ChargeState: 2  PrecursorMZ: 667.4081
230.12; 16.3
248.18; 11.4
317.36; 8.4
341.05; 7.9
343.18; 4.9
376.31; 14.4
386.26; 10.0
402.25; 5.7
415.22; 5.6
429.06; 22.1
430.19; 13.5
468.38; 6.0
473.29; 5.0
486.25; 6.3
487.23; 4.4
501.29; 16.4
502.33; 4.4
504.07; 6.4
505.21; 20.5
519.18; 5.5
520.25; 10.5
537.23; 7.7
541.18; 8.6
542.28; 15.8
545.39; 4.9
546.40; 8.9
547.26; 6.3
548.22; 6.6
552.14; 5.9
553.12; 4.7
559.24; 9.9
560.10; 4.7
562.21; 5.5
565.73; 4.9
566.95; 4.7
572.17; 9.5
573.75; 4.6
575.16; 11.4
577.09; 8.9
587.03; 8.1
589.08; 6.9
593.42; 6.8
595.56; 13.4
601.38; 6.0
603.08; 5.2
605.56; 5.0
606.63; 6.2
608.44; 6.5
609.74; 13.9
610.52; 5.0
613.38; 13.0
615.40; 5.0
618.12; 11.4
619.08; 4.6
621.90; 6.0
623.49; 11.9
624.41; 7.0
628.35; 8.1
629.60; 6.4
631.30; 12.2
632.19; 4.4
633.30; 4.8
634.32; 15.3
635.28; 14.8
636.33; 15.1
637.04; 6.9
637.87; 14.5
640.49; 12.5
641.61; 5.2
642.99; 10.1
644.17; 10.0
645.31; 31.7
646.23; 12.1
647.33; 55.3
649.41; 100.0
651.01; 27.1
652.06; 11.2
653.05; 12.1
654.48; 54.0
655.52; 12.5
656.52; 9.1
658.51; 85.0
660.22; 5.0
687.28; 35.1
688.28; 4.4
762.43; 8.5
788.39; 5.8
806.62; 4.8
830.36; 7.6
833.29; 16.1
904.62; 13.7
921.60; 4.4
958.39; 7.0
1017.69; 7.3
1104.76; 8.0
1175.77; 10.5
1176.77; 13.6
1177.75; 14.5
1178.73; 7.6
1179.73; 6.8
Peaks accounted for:
m/z 376.31: y1
m/z 402.25: a2
m/z 430.19: b2
m/z 473.29: a3
m/z 501.29: b3
m/z 502.33: b3 13C
m/z 546.40: y2
m/z 572.17: b4
m/z 647.33: y3
m/z 658.51: p-H2O++
m/z 687.28: b5
m/z 688.28: b5 13C
m/z 762.43: y4
m/z 788.39: b6
m/z 833.29: y5
m/z 958.39: b7
Ranking:
1) (tmt)-SLAADTK(ac)K(tmt) (99%)
Mods: a TMT 6/10/11-plex tag on the N-terminus, acetylation on K7 and a TMT 6/10/11-plex tag on K8
Theoretical neutral mass: 1332.8019 Da
Mass error: -0.2 ppm
Cleavages seen: 6 of 7
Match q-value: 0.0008
From protein: Melanoma-associated antigen D2 (MAGED2, Q9UNF1)
Position in protein: 101-108
Species: Homo sapiens

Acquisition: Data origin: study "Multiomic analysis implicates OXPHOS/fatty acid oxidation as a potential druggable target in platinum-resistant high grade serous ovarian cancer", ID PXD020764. Sample species: Homo sapiens. Sample conditions: material: cells; health: high grade serous ovarian cancer; extract: acetyl-lysine peptide enrichment (acetylome); multiplexed conditions: cell line pairs (platinum-sensitive and resistant), carboplatin 8 h, 24 h or vehicle, plus bridge channel. Proteins were subjected to digestion with trypsin. Which instrument and fragmentation? Orbitrap Fusion and CID. Expect fragment mass errors of up to 0.5 m/z.